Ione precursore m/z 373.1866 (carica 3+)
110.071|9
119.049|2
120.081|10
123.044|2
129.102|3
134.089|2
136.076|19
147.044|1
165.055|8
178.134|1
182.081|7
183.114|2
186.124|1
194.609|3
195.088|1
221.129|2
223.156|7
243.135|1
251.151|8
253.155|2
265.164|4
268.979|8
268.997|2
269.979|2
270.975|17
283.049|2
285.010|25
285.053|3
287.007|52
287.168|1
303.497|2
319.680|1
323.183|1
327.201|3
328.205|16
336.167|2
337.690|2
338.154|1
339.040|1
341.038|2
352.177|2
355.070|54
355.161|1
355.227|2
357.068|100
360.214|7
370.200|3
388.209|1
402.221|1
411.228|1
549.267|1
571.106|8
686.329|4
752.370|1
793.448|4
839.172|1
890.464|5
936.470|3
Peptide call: HLHGKTFDY (0.99)
Mods: none | Formula: C52H72N14O14 | Theoretical neutral mass: 1116.5352 Da | Error: +2.4 ppm | Bond coverage: 6 of 8 | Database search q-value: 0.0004
Marked peaks:
182.081: y1
251.151: b2
388.209: b3
194.609: b3++
287.168: b5++
337.690: b6++
411.228: b7++
936.470: b8
370.200: b3-H2O
402.221: b7-H2O++
223.156: a2
360.214: a3
110.071: immonium H
120.081: immonium F
136.076: immonium Y

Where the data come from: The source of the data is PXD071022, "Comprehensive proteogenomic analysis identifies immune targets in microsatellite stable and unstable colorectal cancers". Derived from Homo sapiens. Enzyme field: none; sample not digested. The mass spectrometer used for acquisition was Orbitrap Ascend.